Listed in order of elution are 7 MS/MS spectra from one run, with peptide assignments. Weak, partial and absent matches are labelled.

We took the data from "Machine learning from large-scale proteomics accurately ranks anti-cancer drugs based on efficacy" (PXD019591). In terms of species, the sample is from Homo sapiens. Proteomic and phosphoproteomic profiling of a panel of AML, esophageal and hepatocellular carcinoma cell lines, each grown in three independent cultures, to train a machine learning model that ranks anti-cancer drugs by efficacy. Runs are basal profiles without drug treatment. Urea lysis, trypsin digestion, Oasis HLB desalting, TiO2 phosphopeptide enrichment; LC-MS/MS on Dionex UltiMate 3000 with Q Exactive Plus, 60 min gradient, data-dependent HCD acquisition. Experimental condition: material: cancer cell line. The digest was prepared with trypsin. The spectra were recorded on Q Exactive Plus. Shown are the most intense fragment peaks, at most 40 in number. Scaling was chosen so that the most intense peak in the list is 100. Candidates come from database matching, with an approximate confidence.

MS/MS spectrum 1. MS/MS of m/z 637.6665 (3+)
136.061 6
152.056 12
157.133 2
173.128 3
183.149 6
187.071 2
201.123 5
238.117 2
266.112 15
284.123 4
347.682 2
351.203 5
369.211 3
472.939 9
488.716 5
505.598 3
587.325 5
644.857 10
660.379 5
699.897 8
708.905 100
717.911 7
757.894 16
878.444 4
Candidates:
* EGPLPAARPAGAT(ph)LERPK [0.60]
Annotated peaks: 187.071 is b(2); 266.112 is b(3)-H2O; 284.123 is b(3); 660.379 is y(13)-H3PO4++; 708.905 is y(14)-H3PO4++; 757.894 is y(14)++

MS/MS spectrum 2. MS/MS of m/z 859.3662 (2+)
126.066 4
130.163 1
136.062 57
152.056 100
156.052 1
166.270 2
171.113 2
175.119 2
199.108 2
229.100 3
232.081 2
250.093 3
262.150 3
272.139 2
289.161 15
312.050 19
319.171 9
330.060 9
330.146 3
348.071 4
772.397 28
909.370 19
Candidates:
* TPMYGSQT(ph)PLQDGSR [0.60]
* TPMYGS(ph)QTPLQDGSR [0.15]
* TPMY(ph)GSQTPLQDGSR [0.10]
The fragments leave the site open.
Taxon: Homo sapiens
Annotated peaks under the best match: 171.113 is a(2); 175.119 is y(1); 199.108 is b(2); 262.150 is y(2); 319.171 is y(3); 330.146 is b(3); 772.397 is y(7)

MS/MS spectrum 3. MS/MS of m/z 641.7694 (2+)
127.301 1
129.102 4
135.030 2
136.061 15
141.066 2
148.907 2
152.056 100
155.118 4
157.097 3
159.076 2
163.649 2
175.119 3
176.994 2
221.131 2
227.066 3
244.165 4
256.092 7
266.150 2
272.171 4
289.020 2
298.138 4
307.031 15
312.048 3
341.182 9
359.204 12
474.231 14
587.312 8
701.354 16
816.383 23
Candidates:
* GES(ph)LDNLDSPR [0.99]
Modified residues: phosphorylation on S3
Monoisotopic mass: 1281.5238 Da
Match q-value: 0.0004
Taxon: Homo sapiens
Annotated peaks: 159.076 is a(2); 175.119 is y(1); 256.092 is b(3)-H3PO4; 272.171 is y(2); 359.204 is y(3); 474.231 is y(4); 587.312 is y(5); 701.354 is y(6); 816.383 is y(7)

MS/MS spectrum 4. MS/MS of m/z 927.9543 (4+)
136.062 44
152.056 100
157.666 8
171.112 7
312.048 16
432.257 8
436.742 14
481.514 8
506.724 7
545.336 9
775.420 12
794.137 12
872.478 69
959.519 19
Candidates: unidentified

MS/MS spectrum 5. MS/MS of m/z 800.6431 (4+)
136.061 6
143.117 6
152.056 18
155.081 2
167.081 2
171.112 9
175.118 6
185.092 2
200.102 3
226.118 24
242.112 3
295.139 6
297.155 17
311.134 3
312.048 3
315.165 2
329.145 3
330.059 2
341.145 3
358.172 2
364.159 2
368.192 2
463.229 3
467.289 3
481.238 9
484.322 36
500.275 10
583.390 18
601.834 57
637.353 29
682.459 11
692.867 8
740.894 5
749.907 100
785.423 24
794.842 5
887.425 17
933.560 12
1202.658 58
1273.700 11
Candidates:
* VASGPSPGEGIS(ph)PQSAQAPQAPGDNHVVPVLR [0.45]
* VASGPS(ph)PGEGISPQSAQAPQAPGDNHVVPVLR [0.30]
* VASGPSPGEGISPQS(ph)AQAPQAPGDNHVVPVLR [0.10]
The fragments leave the site open.
Taxon: Homo sapiens
Annotated peaks under the best match: 143.117 is a(2); 155.081 is internal-GP; 167.081 is internal-PS-H2O; 171.112 is b(2); 175.118 is y(1); 185.092 is internal-PS; 200.102 is internal-AQ; 226.118 is internal-PQ; 242.112 is internal-SGP; 297.155 is b(4)-H2O; 315.165 is b(4); 329.145 is internal-SGPS; 341.145 is internal-PGEG; 358.172 is internal-SAQA; 368.192 is internal-AQAP; 467.289 is y(8)++; 481.238 is b(6)-H2O; 484.322 is y(4); 500.275 is y(14)+++; 583.390 is y(5); 601.834 is y(11)++; 637.353 is y(12)++; 682.459 is y(6); 692.867 is y(13)-NH3++; 740.894 is y(14)-H2O++; 749.907 is y(14)++; 785.423 is y(15)++; 933.560 is y(8); 1202.658 is y(11); 1273.700 is y(12)

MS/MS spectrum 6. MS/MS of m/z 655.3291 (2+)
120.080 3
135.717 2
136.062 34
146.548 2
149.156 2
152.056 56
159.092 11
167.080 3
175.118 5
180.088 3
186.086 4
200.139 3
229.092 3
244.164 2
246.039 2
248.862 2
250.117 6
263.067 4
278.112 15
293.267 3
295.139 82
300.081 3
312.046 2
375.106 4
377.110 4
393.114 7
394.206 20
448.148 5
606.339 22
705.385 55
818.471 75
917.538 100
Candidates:
* S(ph)PQVLGSSLSVR [0.90]
Modified residues: phosphorylation on S1
Monoisotopic mass: 1308.6439 Da
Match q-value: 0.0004
Taxon: Homo sapiens
Annotated peaks: 167.080 is b(2)-H3PO4; 175.118 is y(1); 295.139 is b(3)-H3PO4; 375.106 is b(3)-H2O; 393.114 is b(3); 394.206 is b(4)-H3PO4; 606.339 is p-H3PO4++; 705.385 is y(7); 818.471 is y(8); 917.538 is y(9)

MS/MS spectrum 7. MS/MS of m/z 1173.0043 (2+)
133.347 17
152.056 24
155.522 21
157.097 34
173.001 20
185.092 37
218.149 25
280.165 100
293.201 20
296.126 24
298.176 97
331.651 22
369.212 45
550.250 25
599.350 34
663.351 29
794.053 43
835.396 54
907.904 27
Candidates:
* SPLAPSEGAGS(ph)DVFDGDLGM(ox)GAAK [0.50]
* SPLAPS(ph)EGAGSDVFDGDLGM(ox)GAAK [0.35]
The fragments leave the site open.
Taxon: Homo sapiens
Annotated peaks under the best match: 157.097 is a(2); 185.092 is b(2); 218.149 is y(2); 280.165 is b(3)-H2O; 298.176 is b(3); 369.212 is b(4); 599.350 is y(7)-CH4SO; 663.351 is y(7); 835.396 is y(9)